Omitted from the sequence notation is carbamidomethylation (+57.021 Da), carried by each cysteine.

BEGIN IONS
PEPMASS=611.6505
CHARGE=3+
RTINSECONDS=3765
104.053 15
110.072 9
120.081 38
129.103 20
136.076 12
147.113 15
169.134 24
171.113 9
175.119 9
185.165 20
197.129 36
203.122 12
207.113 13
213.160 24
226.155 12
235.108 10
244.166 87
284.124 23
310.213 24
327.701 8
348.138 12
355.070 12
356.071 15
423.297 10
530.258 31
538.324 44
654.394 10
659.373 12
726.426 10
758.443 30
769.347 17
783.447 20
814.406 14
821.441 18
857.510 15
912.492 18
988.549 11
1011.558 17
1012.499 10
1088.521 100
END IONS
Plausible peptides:
* PVILDPADPTGNLGGGDPK - confident
Molecular formula: C80H129N21O28 | Calculated mass: 1831.9316 Da | Bonds covered: 9 of 18 | Protein match: 2'-5'-oligoadenylate synthase 1 (OAS1, P00973) | Protein positions: 296-314 | Observed mass: 1831.930 Da | Residues whose order the peaks leave open: P1-V2, P6-D8, P9-T10, G11-L13, G14-D17
Peak annotations:
129.103	y1-H2O
147.113	y1
169.134	a2
197.129	b2
226.155	y2-H2O
244.166	y2
284.124	internal DPA
310.213	b3
423.297	b4
530.258	y6
538.324	b5
814.406	y9
821.441	b8
1012.499	y11

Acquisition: The sample was taken from Homo sapiens. Triton X-100/TBS protein extraction, ProteoMiner low-abundance protein enrichment, tryptic digestion, peptide fractionation; LC-MS/MS on Q Exactive HF with PRM verification. Conditions of this sample: material: bladder tissue; method: LC-MS/MS, Q Exactive HF. Proteins were cut into peptides with trypsin. These are HCD spectra.